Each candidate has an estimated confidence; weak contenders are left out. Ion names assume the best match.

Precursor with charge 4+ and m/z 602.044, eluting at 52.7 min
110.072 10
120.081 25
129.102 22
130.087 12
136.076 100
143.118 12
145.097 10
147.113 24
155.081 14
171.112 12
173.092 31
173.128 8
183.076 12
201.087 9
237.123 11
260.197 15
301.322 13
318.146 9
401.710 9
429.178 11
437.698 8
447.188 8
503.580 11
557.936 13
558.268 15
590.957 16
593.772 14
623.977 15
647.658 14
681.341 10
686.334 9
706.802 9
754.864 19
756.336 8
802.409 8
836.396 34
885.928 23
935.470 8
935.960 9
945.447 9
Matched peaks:
- 110.072: Imm-H
- 120.081: Imm-F
- 129.102: y1-H2O
- 130.087: y1-NH3
- 136.076: Imm-Y
- 143.118: int(AV-CO)
- 147.113: y1
- 171.112: int(AV)
- 173.092: a2
- 183.076: b2-H2O
- 201.087: b2
- 260.197: y2
- 401.710: y6^2+
- 447.188: b4-H2O
- 503.580: y12^3+
- 557.936: y13^3+
- 558.268: y13^3+ iso1
- 590.957: y14^3+
- 623.977: y15^3+
- 647.658: y16^3+
- 681.341: y17^3+
- 686.334: y11^2+
- 754.864: y12^2+
- 802.409: y6
- 836.396: y13^2+
- 885.928: y14^2+
- 935.470: y15^2+
Match: EAYTAVVYHNRSPDFHEEIK
Confidence: confident
Modifications: none | Calculated mass: 2404.1448 Da | Protein match: Dedicator of cytokinesis protein 7 (Dock7, Q8R1A4) | Position in protein: 614-633 | Protein's organism: Mus musculus | Measured neutral mass: 2404.147 Da | Order not fixed by the main ion series: E1-A2, N10-D14, F15-E18

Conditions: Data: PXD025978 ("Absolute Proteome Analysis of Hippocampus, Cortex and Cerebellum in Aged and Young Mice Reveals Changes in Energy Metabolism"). Sample: Mus musculus. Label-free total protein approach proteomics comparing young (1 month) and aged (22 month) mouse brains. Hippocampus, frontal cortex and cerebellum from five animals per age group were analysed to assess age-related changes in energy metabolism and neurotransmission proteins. Conditions of this sample: strain: C57BL/10J; extract: SDS lysate, MED FASP LysC and trypsin digest. Digestion was done with trypsin. Precursors were fragmented using HCD; instrument: Q Exactive HF.